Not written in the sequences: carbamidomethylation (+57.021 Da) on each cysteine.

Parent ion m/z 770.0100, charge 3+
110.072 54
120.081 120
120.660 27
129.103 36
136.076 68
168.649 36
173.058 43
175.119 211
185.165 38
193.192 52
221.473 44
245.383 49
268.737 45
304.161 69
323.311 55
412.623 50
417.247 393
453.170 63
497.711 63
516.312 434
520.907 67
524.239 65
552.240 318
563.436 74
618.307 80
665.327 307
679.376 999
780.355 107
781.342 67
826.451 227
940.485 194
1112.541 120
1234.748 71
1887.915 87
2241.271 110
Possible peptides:
1. ADEHVIDQGDDGDNFYVIER at M+1: 0.90
Modified residues: none
Chemical formula: C98H143N27O38
Theoretical neutral mass: 2306.0087 Da
Intensity explained: 76%
Protein's organism: Homo sapiens
Fragment matches: imm. H (110.072); imm. F (120.081); imm. Y (136.076); y1 (175.119); y2 (304.161); y3 (417.247); b4 (453.170); y4 (516.312); b5 (552.240); b6 (665.327); y5 (679.376); b7 (780.355); y6 (826.451); y7 (940.485); y9 (1112.541)

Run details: Taxon: Homo sapiens. Proteolytic enzyme: trypsin. MS/MS fragmentation: HCD.